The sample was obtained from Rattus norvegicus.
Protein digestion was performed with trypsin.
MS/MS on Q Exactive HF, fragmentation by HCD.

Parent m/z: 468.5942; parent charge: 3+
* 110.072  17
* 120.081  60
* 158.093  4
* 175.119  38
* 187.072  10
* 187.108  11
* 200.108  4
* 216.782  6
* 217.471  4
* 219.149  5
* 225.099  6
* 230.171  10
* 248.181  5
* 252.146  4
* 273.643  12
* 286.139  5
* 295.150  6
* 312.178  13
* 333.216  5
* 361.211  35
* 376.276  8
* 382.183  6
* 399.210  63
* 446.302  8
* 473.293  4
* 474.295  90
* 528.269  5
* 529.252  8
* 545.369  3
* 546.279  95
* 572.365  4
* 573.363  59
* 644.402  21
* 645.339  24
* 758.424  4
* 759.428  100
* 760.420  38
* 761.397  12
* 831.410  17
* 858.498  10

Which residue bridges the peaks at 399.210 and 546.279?
Observed 147.069, residue mass 147.068, matched to phenylalanine (F).

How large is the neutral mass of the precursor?
Mass (neutral) 1402.761 Da, computed as (m/z − 1.00728) × 3.

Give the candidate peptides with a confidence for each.
1) (tmt)-MIVADVFSHR - firm, 99%

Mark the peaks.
{"110.072": "Imm-H", "120.081": "Imm-F", "158.093": "y1-NH3", "175.119": "y1", "187.072": "int AD", "200.108": "y3++", "225.099": "int SH", "230.171": "tag ion", "273.643": "y4++", "286.139": "int VAD", "295.150": "y2-NH3", "312.178": "y2", "333.216": "a1", "361.211": "b1", "382.183": "y3-NH3", "399.210": "y3", "446.302": "a2", "474.295": "b2", "528.269": "y4-H2O", "529.252": "y4-NH3", "545.369": "a3", "546.279": "y4", "573.363": "b3", "644.402": "b4", "759.428": "b5", "831.410": "y7", "858.498": "b6"}

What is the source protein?
Ubiquitin carboxyl-terminal hydrolase 11 (Usp11, Q5D006), residues 488 to 497.

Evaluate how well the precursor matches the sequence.
m/z (calc) = 468.5937; error = +1.0 ppm.